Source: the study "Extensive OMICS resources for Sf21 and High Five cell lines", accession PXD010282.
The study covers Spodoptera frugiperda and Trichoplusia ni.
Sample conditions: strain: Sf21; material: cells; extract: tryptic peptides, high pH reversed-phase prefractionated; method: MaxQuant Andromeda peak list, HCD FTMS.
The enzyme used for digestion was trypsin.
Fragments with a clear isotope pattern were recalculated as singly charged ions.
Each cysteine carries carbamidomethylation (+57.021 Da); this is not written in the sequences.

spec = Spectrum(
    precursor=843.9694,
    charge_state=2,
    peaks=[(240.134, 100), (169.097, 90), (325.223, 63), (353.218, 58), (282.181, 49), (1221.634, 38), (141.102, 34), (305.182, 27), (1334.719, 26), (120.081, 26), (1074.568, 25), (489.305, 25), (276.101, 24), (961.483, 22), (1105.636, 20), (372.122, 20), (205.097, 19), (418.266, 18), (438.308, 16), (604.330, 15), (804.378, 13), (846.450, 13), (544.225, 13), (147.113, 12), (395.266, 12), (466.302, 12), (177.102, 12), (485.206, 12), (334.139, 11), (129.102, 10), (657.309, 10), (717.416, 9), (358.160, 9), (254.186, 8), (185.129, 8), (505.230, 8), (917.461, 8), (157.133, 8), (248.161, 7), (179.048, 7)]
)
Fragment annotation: immonium F 120.081, y1-H2O+ 129.102, a2+ 141.102, y1+ 147.113, internal AI-CO 157.133, b2+ 169.097, internal AI 185.129, b3+ 240.134, y2+ 248.161, internal PAI 282.181, y3+ 305.182, a4+ 325.223, b4+ 353.218, internal IDE 358.160, internal PAII 395.266, y4+ 418.266, a5+ 438.308, b5+ 466.302, y5+ 489.305, internal FIDE 505.230, y6+ 604.330, y7+ 717.416, y8+ 846.450, y9+ 961.483, y10+ 1074.568, y11+ 1221.634, y12+ 1334.719
Proposed sequence: APAIIFIDELDAIGTK, 0.99
Modified residues: none
Formula: C78H127N17O24
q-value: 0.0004
Neutral mass: 1685.924 Da